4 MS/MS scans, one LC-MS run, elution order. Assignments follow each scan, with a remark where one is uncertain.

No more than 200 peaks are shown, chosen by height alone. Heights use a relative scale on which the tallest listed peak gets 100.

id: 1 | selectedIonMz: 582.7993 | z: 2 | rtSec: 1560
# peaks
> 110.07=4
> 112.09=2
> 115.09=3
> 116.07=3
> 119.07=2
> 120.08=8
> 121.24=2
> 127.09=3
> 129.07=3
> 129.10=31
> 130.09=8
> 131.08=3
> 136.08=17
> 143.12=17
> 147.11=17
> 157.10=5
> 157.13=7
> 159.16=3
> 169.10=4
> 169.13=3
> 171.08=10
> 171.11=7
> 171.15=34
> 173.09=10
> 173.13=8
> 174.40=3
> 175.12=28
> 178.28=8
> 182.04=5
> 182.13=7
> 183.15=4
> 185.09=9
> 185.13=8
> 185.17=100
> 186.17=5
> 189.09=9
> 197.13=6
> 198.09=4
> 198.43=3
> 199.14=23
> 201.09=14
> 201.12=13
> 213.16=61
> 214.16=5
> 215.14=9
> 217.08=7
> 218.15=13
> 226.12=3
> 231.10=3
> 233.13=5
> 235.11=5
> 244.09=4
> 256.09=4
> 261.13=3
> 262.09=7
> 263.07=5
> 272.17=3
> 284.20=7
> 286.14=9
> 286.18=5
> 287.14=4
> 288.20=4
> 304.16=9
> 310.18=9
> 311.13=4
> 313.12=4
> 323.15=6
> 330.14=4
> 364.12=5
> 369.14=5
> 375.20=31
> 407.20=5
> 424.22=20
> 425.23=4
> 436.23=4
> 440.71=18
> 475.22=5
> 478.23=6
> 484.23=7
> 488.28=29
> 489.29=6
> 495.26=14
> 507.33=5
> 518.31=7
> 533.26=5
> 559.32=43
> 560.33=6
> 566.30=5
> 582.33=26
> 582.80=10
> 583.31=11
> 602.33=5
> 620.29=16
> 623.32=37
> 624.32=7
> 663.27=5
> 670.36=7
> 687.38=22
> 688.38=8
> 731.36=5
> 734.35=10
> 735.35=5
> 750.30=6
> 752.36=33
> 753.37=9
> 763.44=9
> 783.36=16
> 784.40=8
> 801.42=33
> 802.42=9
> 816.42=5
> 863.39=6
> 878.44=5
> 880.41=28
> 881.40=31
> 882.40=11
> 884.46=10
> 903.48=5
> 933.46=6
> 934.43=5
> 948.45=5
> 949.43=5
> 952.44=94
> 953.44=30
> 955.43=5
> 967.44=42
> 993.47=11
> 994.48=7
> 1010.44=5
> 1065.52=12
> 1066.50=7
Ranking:
#1 VLAQ[Deamidated]EGAANYK (firm)
Fragment ions: {"147.11": "y1", "310.18": "y2", "424.22": "y3", "495.26": "y4", "566.30": "y5", "623.32": "y6", "752.36": "y7", "881.40": "y8", "952.44": "y9", "1065.52": "y10", "213.16": "b2", "284.20": "b3", "129.10": "y1-H2O", "130.09": "y1-NH3", "407.20": "y3-NH3", "478.23": "y4-NH3", "734.35": "y7-H2O", "863.39": "y8-H2O", "934.43": "y9-H2O", "185.17": "a2", "582.80": "prec²⁺", "136.08": "Y immonium", "186.17": "a2 M+1", "214.16": "b2 M+1", "425.23": "y3 M+1", "583.31": "prec²⁺ M+1", "624.32": "y6 M+1", "735.35": "y7-H2O M+1", "753.37": "y7 M+1", "882.40": "y8 M+1", "953.44": "y9 M+1"}

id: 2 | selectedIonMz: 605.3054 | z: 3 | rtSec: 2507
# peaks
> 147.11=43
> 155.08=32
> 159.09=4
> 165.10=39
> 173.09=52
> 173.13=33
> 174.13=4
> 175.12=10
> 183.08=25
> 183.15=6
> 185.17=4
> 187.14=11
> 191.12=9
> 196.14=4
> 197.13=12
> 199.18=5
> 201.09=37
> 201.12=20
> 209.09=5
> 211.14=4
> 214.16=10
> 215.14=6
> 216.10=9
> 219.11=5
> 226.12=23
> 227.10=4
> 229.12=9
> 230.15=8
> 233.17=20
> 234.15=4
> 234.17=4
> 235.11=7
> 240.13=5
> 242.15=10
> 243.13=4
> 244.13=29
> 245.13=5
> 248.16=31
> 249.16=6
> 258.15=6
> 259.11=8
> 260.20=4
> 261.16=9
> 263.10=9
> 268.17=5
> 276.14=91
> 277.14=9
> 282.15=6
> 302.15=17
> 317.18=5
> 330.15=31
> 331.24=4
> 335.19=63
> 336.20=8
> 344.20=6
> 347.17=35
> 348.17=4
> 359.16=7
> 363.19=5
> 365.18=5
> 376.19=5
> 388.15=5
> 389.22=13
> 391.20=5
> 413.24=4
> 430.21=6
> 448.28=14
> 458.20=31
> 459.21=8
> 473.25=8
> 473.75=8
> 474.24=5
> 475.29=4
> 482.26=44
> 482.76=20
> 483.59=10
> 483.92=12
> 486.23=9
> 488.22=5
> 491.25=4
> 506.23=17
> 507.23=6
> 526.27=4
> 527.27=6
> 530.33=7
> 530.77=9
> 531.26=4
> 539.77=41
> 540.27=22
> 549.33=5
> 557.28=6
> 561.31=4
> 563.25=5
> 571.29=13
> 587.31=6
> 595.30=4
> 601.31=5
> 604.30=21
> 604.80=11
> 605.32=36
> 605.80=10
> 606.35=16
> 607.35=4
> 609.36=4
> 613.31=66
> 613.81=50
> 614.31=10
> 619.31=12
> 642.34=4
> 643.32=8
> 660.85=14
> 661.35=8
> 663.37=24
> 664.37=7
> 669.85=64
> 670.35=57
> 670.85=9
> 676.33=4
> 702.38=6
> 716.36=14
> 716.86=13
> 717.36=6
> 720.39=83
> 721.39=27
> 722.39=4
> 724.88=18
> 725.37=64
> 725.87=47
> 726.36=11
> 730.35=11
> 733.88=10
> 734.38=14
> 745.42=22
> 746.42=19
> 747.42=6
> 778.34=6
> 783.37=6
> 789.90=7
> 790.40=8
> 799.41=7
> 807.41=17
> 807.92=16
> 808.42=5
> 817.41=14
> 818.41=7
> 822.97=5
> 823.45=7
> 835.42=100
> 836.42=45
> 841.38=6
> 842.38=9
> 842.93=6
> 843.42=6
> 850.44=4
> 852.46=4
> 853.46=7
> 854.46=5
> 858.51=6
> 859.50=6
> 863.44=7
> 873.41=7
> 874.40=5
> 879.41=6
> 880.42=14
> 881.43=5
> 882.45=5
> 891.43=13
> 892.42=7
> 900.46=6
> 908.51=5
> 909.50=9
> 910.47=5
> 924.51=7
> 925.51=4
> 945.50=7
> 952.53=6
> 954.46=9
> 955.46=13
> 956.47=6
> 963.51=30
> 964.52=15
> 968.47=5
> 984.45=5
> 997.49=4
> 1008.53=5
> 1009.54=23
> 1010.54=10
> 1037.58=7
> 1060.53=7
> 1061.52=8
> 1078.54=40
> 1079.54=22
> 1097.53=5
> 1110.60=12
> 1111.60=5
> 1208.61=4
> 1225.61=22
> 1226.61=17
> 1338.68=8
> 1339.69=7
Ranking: unidentified

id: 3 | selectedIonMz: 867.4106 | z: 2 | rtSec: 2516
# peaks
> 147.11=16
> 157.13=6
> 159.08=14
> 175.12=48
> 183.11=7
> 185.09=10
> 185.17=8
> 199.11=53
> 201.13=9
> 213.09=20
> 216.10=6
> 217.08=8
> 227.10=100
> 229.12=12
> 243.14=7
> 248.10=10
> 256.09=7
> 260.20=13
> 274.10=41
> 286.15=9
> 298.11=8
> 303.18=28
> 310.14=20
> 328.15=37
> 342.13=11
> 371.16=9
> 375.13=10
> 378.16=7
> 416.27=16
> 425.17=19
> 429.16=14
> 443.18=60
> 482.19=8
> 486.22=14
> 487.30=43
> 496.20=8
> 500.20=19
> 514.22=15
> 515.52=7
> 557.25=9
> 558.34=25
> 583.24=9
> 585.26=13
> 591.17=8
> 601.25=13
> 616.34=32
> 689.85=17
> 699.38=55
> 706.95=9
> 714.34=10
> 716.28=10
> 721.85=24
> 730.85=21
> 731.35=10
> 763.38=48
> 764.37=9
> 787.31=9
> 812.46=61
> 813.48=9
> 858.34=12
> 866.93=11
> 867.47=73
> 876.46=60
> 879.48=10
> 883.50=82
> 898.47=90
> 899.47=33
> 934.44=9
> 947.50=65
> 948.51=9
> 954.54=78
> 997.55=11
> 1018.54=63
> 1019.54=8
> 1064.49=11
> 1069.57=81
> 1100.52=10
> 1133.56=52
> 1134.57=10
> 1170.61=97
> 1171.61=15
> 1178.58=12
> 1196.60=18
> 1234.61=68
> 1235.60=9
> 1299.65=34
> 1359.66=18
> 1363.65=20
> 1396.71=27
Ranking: no peptide assigned

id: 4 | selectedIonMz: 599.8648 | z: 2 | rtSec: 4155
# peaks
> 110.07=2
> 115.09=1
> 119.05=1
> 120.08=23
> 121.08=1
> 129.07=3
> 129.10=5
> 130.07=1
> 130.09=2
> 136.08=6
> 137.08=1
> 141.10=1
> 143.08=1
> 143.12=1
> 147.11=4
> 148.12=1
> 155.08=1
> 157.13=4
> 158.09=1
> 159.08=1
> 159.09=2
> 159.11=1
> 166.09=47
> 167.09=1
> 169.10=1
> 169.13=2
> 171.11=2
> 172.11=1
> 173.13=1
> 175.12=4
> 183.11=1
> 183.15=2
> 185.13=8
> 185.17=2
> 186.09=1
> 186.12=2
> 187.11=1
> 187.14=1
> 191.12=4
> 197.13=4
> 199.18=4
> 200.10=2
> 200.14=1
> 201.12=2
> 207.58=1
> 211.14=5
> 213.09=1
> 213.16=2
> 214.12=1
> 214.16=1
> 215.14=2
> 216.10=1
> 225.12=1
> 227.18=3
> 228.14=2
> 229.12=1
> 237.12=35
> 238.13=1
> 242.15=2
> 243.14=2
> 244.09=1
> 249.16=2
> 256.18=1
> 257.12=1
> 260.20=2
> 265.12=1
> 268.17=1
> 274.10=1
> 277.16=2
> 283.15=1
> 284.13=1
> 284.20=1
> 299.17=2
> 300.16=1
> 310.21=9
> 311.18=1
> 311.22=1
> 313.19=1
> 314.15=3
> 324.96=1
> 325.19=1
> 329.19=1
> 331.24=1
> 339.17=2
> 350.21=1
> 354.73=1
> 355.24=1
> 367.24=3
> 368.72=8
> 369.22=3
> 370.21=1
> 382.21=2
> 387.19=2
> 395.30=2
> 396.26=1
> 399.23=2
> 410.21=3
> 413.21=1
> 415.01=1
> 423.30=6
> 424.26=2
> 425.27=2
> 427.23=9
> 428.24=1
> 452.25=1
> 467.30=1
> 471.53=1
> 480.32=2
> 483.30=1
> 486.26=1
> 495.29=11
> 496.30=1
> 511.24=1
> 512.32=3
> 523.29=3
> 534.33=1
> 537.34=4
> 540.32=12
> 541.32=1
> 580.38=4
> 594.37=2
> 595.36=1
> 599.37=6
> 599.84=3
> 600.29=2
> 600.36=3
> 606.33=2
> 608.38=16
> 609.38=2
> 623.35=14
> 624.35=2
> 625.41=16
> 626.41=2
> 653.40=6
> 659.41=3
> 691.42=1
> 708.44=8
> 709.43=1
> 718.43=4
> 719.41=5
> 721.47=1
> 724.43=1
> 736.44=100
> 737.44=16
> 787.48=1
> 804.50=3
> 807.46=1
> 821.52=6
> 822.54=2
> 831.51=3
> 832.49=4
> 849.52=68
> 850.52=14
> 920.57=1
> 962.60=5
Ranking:
#1 IPVLGGAQIIAF (tentative)
#2 LPVLGGAQIIAF (tentative)
Mass alone cannot separate the I and L versions.
Fragment ions for the first candidate: {"166.09": "y1", "237.12": "y2", "350.21": "y3", "719.41": "y7", "211.14": "b2", "310.21": "b3", "423.30": "b4", "480.32": "b5", "537.34": "b6", "608.38": "b7", "736.44": "b8", "849.52": "b9", "962.60": "b10", "718.43": "b8-H2O", "831.51": "b9-H2O", "832.49": "b9-NH3", "183.15": "a2", "395.30": "a4", "580.38": "a7", "708.44": "a8", "821.52": "a9", "129.07": "int(GA)", "143.12": "int(LG-CO)", "157.13": "int(IA-CO)", "169.13": "int(PV-CO)", "171.11": "int(LG)", "172.11": "int(AQ-CO)", "185.13": "int(IA)", "185.17": "int(VL-CO)", "186.09": "int(GGA)", "197.13": "int(PV)", "199.18": "int(II-CO)", "200.10": "int(AQ)", "213.16": "int(VL)", "214.16": "int(QI-CO)", "227.18": "int(II)", "228.14": "int(LGG)", "242.15": "int(QI)", "257.12": "int(GAQ)", "299.17": "int(LGGA)", "313.19": "int(AQI)", "314.15": "int(GGAQ)", "355.24": "int(QII)", "367.24": "int(PVLG)", "370.21": "int(GAQI)", "424.26": "int(PVLGG)", "495.29": "int(PVLGGA)", "120.08": "F immonium", "121.08": "F immonium M+1", "167.09": "y1 M+1", "238.13": "y2 M+1", "311.22": "b3 M+1", "496.30": "int(PVLGGA) M+1", "609.38": "b7 M+1", "737.44": "b8 M+1", "850.52": "b9 M+1"}

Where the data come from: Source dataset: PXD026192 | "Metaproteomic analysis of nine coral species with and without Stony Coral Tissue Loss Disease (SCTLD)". Conditions of this sample: organism: Pseudodiploria strigosa; material: coral nubbin (tissue with skeleton). The proteins were cleaved with trypsin. Instrument = Orbitrap Fusion Lumos.